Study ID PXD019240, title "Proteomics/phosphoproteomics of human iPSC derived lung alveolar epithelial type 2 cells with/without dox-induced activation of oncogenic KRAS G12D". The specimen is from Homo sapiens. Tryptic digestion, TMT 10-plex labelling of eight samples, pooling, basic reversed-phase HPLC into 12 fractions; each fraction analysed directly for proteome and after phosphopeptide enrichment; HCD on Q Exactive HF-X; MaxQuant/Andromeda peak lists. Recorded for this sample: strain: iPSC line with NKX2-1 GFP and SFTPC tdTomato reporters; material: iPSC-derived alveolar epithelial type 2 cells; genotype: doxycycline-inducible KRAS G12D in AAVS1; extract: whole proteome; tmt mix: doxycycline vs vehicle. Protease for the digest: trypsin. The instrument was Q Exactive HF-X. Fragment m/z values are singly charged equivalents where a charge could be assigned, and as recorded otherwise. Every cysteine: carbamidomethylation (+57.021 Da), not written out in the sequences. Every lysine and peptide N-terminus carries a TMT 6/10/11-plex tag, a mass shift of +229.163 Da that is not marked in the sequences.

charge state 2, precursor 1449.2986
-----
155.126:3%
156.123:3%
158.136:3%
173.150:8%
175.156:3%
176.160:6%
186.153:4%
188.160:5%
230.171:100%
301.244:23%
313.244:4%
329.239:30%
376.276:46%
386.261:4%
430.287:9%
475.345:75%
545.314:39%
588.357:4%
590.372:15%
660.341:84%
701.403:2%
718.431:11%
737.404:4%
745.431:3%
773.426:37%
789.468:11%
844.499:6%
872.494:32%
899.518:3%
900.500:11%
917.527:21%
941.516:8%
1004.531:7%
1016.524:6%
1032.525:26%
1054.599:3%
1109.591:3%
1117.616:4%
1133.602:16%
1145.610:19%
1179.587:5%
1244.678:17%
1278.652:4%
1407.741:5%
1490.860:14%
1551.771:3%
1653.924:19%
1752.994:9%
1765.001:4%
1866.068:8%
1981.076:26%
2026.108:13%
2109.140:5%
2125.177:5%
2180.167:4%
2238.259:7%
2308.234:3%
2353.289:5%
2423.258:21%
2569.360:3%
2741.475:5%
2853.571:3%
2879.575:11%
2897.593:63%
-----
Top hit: VTDDLVCLVYKTDQAQDVK
Estimated confidence: 0.99
Close rivals: n/a
PTMs: only the fixed ones
Calculated monoisotopic mass: 2896.5824 Da
Precursor error: +0.1 ppm
Share of listed intensity explained: 89%
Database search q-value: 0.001
Species: Homo sapiens
Measured neutral mass: 2896.583 Da
Order not fixed by the main ion series: T12-D13
Annotated peaks:
  230.171 intact tag
  301.244 a1
  329.239 b1
  376.276 y1
  430.287 b2
  475.345 y2
  545.314 b3
  590.372 y3
  660.341 b4
  701.403 y4-NH3
  718.431 y4
  737.404 YKTD internal
  745.431 a5
  773.426 b5
  789.468 y5
  844.499 a6
  872.494 b6
  899.518 y6-H2O
  900.500 y6-NH3
  917.527 y6
  1004.531 a7
  1032.525 b7
  1117.616 a8
  1133.602 y8
  1145.610 b8
  1244.678 b9
  1407.741 b10
  1490.860 y9
  1653.924 y10
  1752.994 y11
  1765.001 b11
  1981.076 b13
  2026.108 y13
  2109.140 b14
  2125.177 y14
  2180.167 b15
  2238.259 y15
  2308.234 b16
  2353.289 y16
  2423.258 b17
  2569.360 y18
  2897.593 precursor